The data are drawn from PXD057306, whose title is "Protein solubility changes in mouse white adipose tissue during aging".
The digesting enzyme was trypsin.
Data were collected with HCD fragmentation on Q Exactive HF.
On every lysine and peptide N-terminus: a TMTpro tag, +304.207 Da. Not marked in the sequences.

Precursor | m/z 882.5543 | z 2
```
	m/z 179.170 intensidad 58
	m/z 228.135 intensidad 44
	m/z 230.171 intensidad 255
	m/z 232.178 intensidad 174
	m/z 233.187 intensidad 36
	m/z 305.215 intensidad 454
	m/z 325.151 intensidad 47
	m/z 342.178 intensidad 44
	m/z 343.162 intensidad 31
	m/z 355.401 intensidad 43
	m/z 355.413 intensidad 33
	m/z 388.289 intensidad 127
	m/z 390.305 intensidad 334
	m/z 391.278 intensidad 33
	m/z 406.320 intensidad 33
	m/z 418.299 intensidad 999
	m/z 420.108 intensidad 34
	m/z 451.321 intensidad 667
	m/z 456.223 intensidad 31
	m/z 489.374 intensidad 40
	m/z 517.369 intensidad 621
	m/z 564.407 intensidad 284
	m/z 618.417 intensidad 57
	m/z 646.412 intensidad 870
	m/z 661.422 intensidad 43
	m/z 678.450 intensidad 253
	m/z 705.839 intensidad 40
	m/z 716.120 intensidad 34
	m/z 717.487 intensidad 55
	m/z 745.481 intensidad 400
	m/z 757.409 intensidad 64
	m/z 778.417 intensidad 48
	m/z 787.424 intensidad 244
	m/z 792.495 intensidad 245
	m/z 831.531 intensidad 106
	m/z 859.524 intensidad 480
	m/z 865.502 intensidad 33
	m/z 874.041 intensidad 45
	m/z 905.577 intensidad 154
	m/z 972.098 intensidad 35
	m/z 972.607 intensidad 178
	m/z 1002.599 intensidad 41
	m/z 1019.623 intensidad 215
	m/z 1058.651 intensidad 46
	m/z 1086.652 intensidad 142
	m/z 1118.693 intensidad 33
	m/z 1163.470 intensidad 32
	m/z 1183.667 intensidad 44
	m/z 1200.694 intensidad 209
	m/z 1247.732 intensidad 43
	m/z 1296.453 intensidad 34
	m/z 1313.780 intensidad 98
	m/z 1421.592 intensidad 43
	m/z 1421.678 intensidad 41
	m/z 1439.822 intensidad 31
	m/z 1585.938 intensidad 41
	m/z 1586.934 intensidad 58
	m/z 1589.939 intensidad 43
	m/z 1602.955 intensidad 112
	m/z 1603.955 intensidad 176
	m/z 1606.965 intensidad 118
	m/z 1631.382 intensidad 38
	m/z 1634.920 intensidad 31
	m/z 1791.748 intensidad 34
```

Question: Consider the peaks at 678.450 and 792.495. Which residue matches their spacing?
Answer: A residue mass of 114.043, that of asparagine (N), matches the observed gap of 114.045.

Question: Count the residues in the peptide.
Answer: 10 residues long.

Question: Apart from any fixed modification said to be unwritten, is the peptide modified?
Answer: No, none.

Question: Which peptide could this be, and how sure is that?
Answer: LVEVNLNNIK
Est. probability: 99%

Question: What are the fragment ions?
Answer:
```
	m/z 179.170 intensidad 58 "n/a"
	m/z 228.135 intensidad 44 "NL internal"
	m/z 230.171 intensidad 255 "n/a"
	m/z 232.178 intensidad 174 "n/a"
	m/z 233.187 intensidad 36 "n/a"
	m/z 305.215 intensidad 454 "whole tag"
	m/z 325.151 intensidad 47 "EVN-18 internal"
	m/z 342.178 intensidad 44 "NLN internal"
	m/z 343.162 intensidad 31 "EVN internal"
	m/z 355.401 intensidad 43 "n/a"
	m/z 355.413 intensidad 33 "n/a"
	m/z 388.289 intensidad 127 "n/a"
	m/z 390.305 intensidad 334 "a1"
	m/z 391.278 intensidad 33 "n/a"
	m/z 406.320 intensidad 33 "n/a"
	m/z 418.299 intensidad 999 "b1"
	m/z 420.108 intensidad 34 "n/a"
	m/z 451.321 intensidad 667 "y1"
	m/z 456.223 intensidad 31 "NLNN internal"
	m/z 489.374 intensidad 40 "a2"
	m/z 517.369 intensidad 621 "b2"
	m/z 564.407 intensidad 284 "y2"
	m/z 618.417 intensidad 57 "a3"
	m/z 646.412 intensidad 870 "b3"
	m/z 661.422 intensidad 43 "y3-17"
	m/z 678.450 intensidad 253 "y3"
	m/z 705.839 intensidad 40 "n/a"
	m/z 716.120 intensidad 34 "n/a"
	m/z 717.487 intensidad 55 "a4"
	m/z 745.481 intensidad 400 "b4"
	m/z 757.409 intensidad 64 "n/a"
	m/z 778.417 intensidad 48 "n/a"
	m/z 787.424 intensidad 244 "n/a"
	m/z 792.495 intensidad 245 "y4"
	m/z 831.531 intensidad 106 "a5"
	m/z 859.524 intensidad 480 "b5"
	m/z 865.502 intensidad 33 "n/a"
	m/z 874.041 intensidad 45 "parent-17^2+"
	m/z 905.577 intensidad 154 "y5"
	m/z 972.098 intensidad 35 "n/a"
	m/z 972.607 intensidad 178 "b6"
	m/z 1002.599 intensidad 41 "y6-17"
	m/z 1019.623 intensidad 215 "y6"
	m/z 1058.651 intensidad 46 "a7"
	m/z 1086.652 intensidad 142 "b7"
	m/z 1118.693 intensidad 33 "y7"
	m/z 1163.470 intensidad 32 "n/a"
	m/z 1183.667 intensidad 44 "b8-17"
	m/z 1200.694 intensidad 209 "b8"
	m/z 1247.732 intensidad 43 "y8"
	m/z 1296.453 intensidad 34 "n/a"
	m/z 1313.780 intensidad 98 "b9"
	m/z 1421.592 intensidad 43 "n/a"
	m/z 1421.678 intensidad 41 "n/a"
	m/z 1439.822 intensidad 31 "n/a"
	m/z 1585.938 intensidad 41 "n/a"
	m/z 1586.934 intensidad 58 "n/a"
	m/z 1589.939 intensidad 43 "n/a"
	m/z 1602.955 intensidad 112 "n/a"
	m/z 1603.955 intensidad 176 "n/a"
	m/z 1606.965 intensidad 118 "n/a"
	m/z 1631.382 intensidad 38 "n/a"
	m/z 1634.920 intensidad 31 "n/a"
	m/z 1791.748 intensidad 34 "n/a"
```

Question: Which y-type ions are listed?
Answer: y1, y2, y3, y4, y5, y6, y7 and y8.

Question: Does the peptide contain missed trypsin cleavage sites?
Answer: None.

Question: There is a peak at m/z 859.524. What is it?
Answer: That's b5 at m/z 859.524, in other words the first 5 residues (LVEVN), charge 1+.

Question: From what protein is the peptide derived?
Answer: Tropomodulin-3 (Tmod3, Q9JHJ0), residues 200 to 209.